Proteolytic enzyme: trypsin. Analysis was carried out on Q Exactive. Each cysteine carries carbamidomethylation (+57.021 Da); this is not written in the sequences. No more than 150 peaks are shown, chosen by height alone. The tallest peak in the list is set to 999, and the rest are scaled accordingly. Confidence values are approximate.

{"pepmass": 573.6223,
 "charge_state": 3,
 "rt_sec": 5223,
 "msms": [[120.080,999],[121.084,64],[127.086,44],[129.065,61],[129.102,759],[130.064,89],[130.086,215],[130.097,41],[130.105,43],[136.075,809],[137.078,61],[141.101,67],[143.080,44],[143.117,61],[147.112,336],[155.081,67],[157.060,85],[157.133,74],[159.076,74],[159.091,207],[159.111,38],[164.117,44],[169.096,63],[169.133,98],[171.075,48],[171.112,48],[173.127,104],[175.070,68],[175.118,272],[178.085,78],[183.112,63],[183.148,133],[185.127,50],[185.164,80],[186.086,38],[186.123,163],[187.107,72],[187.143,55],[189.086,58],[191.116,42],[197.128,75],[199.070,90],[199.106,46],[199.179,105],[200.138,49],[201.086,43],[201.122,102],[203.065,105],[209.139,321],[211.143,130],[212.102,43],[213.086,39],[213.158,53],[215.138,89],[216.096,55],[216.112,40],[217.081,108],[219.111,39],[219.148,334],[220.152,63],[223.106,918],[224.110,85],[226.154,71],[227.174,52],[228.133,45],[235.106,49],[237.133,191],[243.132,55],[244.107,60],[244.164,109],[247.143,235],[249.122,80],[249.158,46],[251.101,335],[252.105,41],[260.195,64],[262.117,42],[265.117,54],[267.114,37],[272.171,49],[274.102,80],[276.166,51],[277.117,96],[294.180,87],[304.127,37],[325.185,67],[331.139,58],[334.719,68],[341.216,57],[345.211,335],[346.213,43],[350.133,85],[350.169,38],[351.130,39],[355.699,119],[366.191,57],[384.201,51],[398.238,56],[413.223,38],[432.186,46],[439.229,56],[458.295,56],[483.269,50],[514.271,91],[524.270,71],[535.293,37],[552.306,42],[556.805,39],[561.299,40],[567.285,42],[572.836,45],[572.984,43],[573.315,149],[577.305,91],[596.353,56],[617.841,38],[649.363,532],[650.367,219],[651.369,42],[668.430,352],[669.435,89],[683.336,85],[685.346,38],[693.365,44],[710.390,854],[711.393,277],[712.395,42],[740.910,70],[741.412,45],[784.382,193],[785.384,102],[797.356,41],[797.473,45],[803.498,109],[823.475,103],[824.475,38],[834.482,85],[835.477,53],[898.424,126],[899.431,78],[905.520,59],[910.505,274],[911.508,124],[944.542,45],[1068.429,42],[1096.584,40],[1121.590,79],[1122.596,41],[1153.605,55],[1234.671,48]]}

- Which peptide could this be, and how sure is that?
  1) SYVSEGWSLPVTHTR (0.99)

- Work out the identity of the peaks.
  136.075 immonium Y, 137.078 immonium Y isotope, 159.091 immonium W, 175.118 y(1), 223.106 a(2), 224.110 a(2) isotope, 251.101 b(2), 252.105 b(2) isotope, 274.102 SEG internal, 276.166 y(2), 331.139 GWS internal, 350.169 b(3), 355.699 y(6)++, 413.223 y(3), 439.229 VTHT internal, 514.271 y(4), 577.305 y(10)++, 685.346 y(12)++, 693.365 y(6)-NH3, 710.390 y(6), 711.393 y(6) isotope, 712.395 y(6) 2nd isotope, 823.475 y(7), 824.475 y(7) isotope, 910.505 y(8), 911.508 y(8) isotope, 1096.584 y(9), 1153.605 y(10)

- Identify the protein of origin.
  Trafficking protein particle complex subunit 10 (TRAPPC10, A0A671W1E5), residues 553 to 567.

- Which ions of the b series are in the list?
  b2 and b3.

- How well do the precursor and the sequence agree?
  Calculation gives m/z 573.6214, hence an error of +1.6 ppm.